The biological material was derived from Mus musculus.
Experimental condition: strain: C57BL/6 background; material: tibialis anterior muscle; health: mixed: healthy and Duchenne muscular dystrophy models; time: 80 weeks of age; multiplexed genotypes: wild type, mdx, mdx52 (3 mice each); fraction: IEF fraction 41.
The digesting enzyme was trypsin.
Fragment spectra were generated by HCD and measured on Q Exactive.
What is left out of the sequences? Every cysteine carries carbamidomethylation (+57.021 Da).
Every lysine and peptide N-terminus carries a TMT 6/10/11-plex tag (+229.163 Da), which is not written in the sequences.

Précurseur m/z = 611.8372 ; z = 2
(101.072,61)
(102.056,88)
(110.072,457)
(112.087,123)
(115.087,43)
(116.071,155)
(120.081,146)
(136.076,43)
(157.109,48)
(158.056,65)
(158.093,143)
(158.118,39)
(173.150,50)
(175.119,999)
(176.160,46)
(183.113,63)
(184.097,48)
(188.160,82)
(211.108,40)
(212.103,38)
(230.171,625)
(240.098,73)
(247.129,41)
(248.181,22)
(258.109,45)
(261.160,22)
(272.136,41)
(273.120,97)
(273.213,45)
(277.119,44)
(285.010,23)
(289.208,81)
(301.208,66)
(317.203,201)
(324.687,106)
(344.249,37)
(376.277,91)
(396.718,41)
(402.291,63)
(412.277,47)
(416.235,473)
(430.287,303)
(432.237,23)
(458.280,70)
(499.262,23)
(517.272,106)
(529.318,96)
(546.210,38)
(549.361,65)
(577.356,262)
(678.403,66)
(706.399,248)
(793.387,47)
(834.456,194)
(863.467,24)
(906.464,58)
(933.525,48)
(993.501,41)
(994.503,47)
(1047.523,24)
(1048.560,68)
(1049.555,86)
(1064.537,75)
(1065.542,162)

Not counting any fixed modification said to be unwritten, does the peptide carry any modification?
No, none.

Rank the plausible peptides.
SLFEQVDR
Estimated confidence: confident, 99%

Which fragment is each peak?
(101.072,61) Q immonium
(102.056,88) E immonium
(110.072,457) ?
(112.087,123) R-NH3 immonium
(115.087,43) ?
(116.071,155) ?
(120.081,146) F immonium
(136.076,43) ?
(157.109,48) y1-H2O
(158.056,65) ?
(158.093,143) y1-NH3
(158.118,39) ?
(173.150,50) ?
(175.119,999) y1
(176.160,46) ?
(183.113,63) ?
(184.097,48) ?
(188.160,82) ?
(211.108,40) ?
(212.103,38) ?
(230.171,625) intact tag
(240.098,73) internal EQ-H2O
(247.129,41) ?
(248.181,22) ?
(258.109,45) internal EQ
(261.160,22) internal LF
(272.136,41) y2-H2O
(273.120,97) y2-NH3
(273.213,45) ?
(277.119,44) internal FE
(285.010,23) ?
(289.208,81) a1
(301.208,66) ?
(317.203,201) b1
(324.687,106) ?
(344.249,37) ?
(376.277,91) ?
(396.718,41) ?
(402.291,63) a2
(412.277,47) b2-H2O
(416.235,473) ?
(430.287,303) b2
(432.237,23) ?
(458.280,70) ?
(499.262,23) y4-H2O
(517.272,106) y4
(529.318,96) ?
(546.210,38) ?
(549.361,65) a3
(577.356,262) b3
(678.403,66) a4
(706.399,248) b4
(793.387,47) y6
(834.456,194) b5
(863.467,24) ?
(906.464,58) y7
(933.525,48) b6
(993.501,41) ?
(994.503,47) ?
(1047.523,24) ?
(1048.560,68) b7
(1049.555,86) b7 isotope
(1064.537,75) ?
(1065.542,162) ?

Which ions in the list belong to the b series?
b1, b2, b3, b4, b5, b6 and b7.

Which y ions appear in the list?
y1, y4, y6 and y7.